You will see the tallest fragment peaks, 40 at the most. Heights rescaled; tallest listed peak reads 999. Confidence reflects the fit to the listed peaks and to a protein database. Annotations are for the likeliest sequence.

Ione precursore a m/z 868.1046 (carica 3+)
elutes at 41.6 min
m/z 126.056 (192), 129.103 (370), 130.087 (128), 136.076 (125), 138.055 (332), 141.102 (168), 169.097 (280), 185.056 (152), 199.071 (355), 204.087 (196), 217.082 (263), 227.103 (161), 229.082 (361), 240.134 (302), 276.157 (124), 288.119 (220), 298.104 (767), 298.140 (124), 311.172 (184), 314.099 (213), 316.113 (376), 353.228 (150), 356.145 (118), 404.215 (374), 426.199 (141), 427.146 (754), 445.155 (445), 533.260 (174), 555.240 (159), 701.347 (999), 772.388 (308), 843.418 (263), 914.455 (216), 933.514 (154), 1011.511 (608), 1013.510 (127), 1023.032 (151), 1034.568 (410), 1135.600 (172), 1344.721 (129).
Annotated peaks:
y2 +EK	276.157
y4 +GA	404.215
y5 +E	533.260
y7 +PA	701.347
y8 +A	772.388
y9 +A	843.418
y10 +A	914.455
y11 +P	1011.511
y20^2+	1023.032
b2 +[Acetyl]-AD	229.082
b3 +S	316.113
b4 +E	445.155
b10	1135.600
y1-H2O	129.103
y1-NH3	130.087
b3-H2O	298.104
b4-H2O	427.146
a3	288.119
internal-PA-CO	141.102
internal-PA	169.097
internal-SE-H2O	199.071
internal-SE	217.082
internal-PE	227.103
internal-PAA	240.134
internal-PAE	298.140
internal-PAAA	311.172
internal-PVR	353.228
internal-PEE	356.145
internal-PAEGA	426.199
internal-PAEGAE	555.240
Potential peptides:
1. [Acetyl]-ADSELPVRPKPEETPAAAPAEGAEK 99%
Molecular formula: C112H180N30O41; Theoretical neutral mass: 2601.2922 Da; Error: -0.1 ppm; Matched intensity: 82%; Bonds covered: 13 of 24; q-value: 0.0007; Measured neutral mass: 2601.292 Da; Stretches of unproven order: A1-D2, P6-K10, P11-T14, P19-A20, G22-A23, E24-K25

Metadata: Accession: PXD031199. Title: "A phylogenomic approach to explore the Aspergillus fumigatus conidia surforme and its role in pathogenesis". Trypsin shaving of the conidial surface of four Aspergillus species (A. fumigatus, A. fischeri, A. oerlinghausenensis, A. lentulus) in resting and swollen (4 h germinated) conidia. The aim is to find surface proteins unique to A. fumigatus. Three biological replicates per species. Sample details: material: conidial surface peptides (trypsin shaving); medium: potato dextrose agar. Protease used: trypsin. The experiment used Q Exactive HF as its mass spectrometer.